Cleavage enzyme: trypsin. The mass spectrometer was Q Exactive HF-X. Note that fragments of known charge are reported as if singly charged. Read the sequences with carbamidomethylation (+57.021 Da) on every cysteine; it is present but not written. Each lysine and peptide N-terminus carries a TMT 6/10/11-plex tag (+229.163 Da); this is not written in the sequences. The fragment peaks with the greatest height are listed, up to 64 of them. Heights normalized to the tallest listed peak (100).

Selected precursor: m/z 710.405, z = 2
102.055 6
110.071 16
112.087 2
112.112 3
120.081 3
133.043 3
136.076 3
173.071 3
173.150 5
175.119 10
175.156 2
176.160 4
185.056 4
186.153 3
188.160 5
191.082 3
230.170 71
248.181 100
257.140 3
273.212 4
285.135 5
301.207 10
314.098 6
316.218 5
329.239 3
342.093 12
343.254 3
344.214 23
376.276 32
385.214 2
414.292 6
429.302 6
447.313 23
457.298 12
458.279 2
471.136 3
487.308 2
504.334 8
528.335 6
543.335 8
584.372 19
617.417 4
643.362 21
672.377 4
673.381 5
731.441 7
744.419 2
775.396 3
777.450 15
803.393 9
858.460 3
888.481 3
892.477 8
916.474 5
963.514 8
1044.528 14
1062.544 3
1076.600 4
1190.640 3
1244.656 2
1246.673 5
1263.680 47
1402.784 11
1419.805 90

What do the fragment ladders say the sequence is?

In neutral form, the 2+ precursor at m/z 710.405 has a mass of 1418.795 Da.

Stepping through the y ions from the C-terminus, beginning from water plus a proton (19.018):
y1 376.276: +357.258 = K(+229.16)
y2 504.334: +128.058 = Q
y3 617.417: +113.083 = L/I
y4 777.450: +160.033 = C(+57.02)
y5 892.477: +115.027 = D
y6 963.514: +71.037 = A
y7 1076.600: +113.086 = L/I
Spacing between the final y ion and MH+: 343.20 = N with the terminal +229.16

Start at 1.007 (a proton) and follow the b series from the N-terminus:
b1 344.214: +343.207 = N with the terminal +229.16
b2 457.298: +113.084 = L/I
b3 528.335: +71.037 = A
b4 643.362: +115.027 = D
b5 803.393: +160.031 = C(+57.02)
b6 916.474: +113.081 = L/I
b7 1044.528: +128.054 = Q
Spacing between the final b ion and MH+ minus water: 357.26 = K(+229.16)

The peptide assignment is NLADCLQK, for which the calculated mass is 1418.796 Da. Note that the steps do not separate L from I.

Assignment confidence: high
Fragment annotation: {"precursor": 1419.805, "tag ion": 230.170, "y(1)": 376.276, "b(1)": 344.214, "b(4)": 643.362, "y(4)": 777.450, "b(7)": 1044.528, "b(2)": 457.298, "b(5)": 803.393, "y(6)": 963.514, "y(2)": 504.334, "y(5)": 892.477, "b(3)": 528.335, "a(2)": 429.302, "b(6)": 916.474, "a(1)": 316.218, "y(7)": 1076.600, "y(3)": 617.417, "a(5)": 775.396, "C(cam) immonium": 133.043, "a(6)": 888.481, "y(2)-NH3": 487.308}